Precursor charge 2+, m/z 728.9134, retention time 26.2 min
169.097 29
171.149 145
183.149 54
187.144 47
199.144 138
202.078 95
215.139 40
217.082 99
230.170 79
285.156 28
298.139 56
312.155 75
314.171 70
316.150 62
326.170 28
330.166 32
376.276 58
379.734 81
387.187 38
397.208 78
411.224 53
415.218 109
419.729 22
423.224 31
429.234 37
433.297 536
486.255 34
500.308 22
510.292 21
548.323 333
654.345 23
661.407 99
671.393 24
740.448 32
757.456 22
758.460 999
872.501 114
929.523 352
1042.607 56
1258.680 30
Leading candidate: VVDTLGNPIDGK[TMT6plex]
Estimated probability: 99%
Modified residues: a TMT 6/10/11-plex tag on K12
Precursor mass error: -0.9 ppm
Explained intensity: 89%
Precursor neutral mass: 1455.812 Da
Peak annotations: 171.149 -> a2 | 187.144 -> int. TL-CO | 199.144 -> b2 | 215.139 -> int. TL | 217.082 -> int. DT | 230.170 -> tag ion | 285.156 -> int. LGN | 298.139 -> int. VDT-H2O | 312.155 -> int. DTL-H2O | 314.171 -> b3 | 316.150 -> int. VDT | 326.170 -> int. PID | 330.166 -> int. DTL | 376.276 -> y1 | 387.187 -> int. DTLG | 397.208 -> b4-H2O | 415.218 -> b4 | 429.234 -> int. VDTL | 433.297 -> y2 | 510.292 -> b5-H2O | 548.323 -> y3 | 661.407 -> y4 | 740.448 -> y5-H2O | 758.460 -> y5 | 872.501 -> y6 | 929.523 -> y7 | 1042.607 -> y8 | 1258.680 -> y10

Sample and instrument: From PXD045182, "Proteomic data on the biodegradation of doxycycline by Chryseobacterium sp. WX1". Material from Chryseobacterium sp. P567 was analysed. The sample: strain: WX1; material: cells; time: 24 h; medium: doxycycline degradation medium. The proteins had been digested by trypsin. Instrument and fragmentation method: Orbitrap Exploris 480, HCD.